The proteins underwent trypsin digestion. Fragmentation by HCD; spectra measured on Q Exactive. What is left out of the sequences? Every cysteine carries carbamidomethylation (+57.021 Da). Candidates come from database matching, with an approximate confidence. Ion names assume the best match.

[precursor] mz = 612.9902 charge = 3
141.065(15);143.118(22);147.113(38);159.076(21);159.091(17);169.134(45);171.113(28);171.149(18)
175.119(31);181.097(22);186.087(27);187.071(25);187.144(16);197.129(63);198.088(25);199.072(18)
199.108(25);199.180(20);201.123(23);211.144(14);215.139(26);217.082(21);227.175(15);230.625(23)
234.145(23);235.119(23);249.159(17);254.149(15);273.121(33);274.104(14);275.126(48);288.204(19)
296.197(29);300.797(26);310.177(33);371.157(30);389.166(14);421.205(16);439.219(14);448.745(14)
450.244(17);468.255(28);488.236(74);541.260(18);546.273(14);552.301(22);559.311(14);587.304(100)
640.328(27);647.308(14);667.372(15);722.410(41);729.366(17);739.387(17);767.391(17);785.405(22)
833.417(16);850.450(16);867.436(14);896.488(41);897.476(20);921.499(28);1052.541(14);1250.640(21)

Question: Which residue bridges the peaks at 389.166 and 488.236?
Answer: The gap equals 99.070 and corresponds to valine (V), which has a residue mass of 99.068.

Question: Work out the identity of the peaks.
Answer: 147.11 = y1 +K; 310.18 = y2 +Y; 439.22 = y3 +E; 552.30 = y4 +L; 722.41 = y6 +GI; 921.50 = y8 +AQ; 1052.54 = y9 +M; 1250.64 = y11 +PT; 275.13 = b2 +HH; 389.17 = b3 +N; 488.24 = b4 +V; 587.30 = b5 +V; 785.41 = b7 +PT; 421.21 = y3-H2O; 371.16 = b3-H2O; 767.39 = b7-H2O; 559.31 = a5; 296.20 = internal-VVP; 450.24 = internal-HNVV

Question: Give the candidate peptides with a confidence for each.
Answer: {"HHNVVPTMAQGILEYK": "90%"}

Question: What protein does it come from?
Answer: [Pyruvate dehydrogenase (acetyl-transferring)] kinase isozyme 4, mitochondrial (Pdk4, O54937), residues 127 to 142.

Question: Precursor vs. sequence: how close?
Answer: From the calculated m/z, 612.9857, an error of +7.4 ppm follows.

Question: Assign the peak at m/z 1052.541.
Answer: Identity of m/z 1052.541: y9 - the last 9 residues (MAQGILEYK), charge 1+.